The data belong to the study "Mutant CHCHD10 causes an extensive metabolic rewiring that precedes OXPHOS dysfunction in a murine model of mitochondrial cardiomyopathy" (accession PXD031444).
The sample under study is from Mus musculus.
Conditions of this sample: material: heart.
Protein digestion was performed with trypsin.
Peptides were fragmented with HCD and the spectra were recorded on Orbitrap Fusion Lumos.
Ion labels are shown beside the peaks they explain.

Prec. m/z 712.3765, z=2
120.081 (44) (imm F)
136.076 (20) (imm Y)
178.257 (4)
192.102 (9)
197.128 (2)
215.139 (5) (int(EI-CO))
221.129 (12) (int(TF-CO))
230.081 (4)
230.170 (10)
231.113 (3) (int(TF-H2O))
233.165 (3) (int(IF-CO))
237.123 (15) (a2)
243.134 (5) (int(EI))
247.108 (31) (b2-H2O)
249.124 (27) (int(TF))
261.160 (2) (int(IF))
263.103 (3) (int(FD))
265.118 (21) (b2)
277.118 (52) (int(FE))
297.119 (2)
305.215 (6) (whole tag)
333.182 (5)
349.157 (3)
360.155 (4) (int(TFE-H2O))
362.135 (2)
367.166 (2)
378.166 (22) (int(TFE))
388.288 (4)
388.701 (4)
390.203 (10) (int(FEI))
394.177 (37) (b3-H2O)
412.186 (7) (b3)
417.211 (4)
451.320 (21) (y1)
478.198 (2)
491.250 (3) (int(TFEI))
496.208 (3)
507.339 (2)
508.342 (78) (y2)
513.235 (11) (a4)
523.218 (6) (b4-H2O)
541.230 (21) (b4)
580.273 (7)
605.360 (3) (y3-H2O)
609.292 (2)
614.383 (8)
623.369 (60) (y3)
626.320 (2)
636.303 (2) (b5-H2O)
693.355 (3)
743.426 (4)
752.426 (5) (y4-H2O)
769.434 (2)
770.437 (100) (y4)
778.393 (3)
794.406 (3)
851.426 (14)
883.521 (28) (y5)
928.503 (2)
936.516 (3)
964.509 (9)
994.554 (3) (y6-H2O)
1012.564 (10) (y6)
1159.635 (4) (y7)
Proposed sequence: YTFEIFDGK(tmtpro) [0.99]
Calculated monoisotopic mass: 1422.7356 Da
Error: +2.0 ppm
Share of listed intensity explained: 84%
Protein: Myomesin 2 (Myom2, Q14BI5)
Residues: 1301-1309
Precursor neutral mass: 1422.738 Da
Residues whose order the peaks leave open: Y1-T2